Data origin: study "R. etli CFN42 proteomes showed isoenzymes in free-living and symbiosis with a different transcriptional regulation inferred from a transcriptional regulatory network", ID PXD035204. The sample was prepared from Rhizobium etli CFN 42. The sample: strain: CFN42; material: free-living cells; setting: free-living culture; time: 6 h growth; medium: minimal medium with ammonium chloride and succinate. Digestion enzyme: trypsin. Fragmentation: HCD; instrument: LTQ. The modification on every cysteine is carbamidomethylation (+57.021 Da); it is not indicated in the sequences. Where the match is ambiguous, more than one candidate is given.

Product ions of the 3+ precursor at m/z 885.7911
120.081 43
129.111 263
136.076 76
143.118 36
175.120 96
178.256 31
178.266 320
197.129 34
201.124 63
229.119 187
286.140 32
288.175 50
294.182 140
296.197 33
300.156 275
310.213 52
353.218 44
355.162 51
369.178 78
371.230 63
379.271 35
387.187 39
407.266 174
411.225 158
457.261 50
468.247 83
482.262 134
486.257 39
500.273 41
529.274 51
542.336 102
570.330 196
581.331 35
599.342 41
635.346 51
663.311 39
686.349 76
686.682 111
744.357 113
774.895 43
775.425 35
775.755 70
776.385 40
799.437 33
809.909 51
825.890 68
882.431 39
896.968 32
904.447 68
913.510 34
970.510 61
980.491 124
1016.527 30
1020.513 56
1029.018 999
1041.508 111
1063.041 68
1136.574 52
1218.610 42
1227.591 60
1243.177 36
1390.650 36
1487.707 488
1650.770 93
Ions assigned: 175.120 is y1 +R; 663.311 is y6; 776.385 is y7 +L; 904.447 is y8 +Q; 1041.508 is y9 +H; 1227.591 is y10 +W; 1390.650 is y11 +Y; 1487.707 is y12 +P; 744.357 is y12^2; 1650.770 is y13 +Y; 825.890 is y13^2; 882.431 is y14^2 +L; 980.491 is y16^2 +PV; 1029.018 is y17^2 +P; 229.119 is b2 +LD; 300.156 is b3 +A; 486.257 is b5 +VS; 599.342 is b6 +L; 1020.513 is y17-NH3^2; 468.247 is b5-H2O; 581.331 is b6-H2O; 201.124 is a2; 197.129 is int(PV); 286.140 is int(DAV); 294.182 is int(PPV); 310.213 is int(PVL); 371.230 is int(AVSL); 407.266 is int(LPPV); 570.330 is int(PPVLY); 136.076 is imm(Y)
Candidate: LDAVSLPPVLYPYWHQLNTASDR (50%); alternatively LDAVSLPPVIYPYWHQLNTASDR (50%)
The I/L forms fit the peaks equally well.
Precursor neutral mass: 2654.351 Da